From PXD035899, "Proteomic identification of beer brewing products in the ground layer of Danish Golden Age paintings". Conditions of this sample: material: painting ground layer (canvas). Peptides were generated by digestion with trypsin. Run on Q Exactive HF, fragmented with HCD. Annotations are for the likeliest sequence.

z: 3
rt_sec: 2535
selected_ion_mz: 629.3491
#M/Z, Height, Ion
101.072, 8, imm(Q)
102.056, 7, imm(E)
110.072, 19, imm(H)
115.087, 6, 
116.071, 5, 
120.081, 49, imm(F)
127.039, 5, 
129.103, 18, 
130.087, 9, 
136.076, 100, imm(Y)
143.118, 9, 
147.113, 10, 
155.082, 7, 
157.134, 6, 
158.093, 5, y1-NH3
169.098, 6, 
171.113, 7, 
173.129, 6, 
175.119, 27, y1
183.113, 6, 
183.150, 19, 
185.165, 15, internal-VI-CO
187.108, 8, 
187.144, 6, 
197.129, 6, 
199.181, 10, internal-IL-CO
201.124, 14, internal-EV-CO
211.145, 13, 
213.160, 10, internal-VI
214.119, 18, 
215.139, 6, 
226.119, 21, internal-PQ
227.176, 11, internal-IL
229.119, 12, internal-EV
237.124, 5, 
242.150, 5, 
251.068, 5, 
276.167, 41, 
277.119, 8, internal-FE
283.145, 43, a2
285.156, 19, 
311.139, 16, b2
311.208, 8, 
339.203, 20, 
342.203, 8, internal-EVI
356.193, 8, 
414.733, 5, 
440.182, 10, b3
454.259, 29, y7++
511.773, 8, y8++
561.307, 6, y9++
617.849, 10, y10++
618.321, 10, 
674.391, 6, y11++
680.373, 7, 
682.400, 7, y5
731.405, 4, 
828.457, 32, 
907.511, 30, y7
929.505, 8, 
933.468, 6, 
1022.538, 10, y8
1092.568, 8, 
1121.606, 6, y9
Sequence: YFEVILVDPQHK(cm)AIR
Probability: 0.70
Other possibilities: something else (prob. 0.30)
Measured neutral mass: 1885.025 Da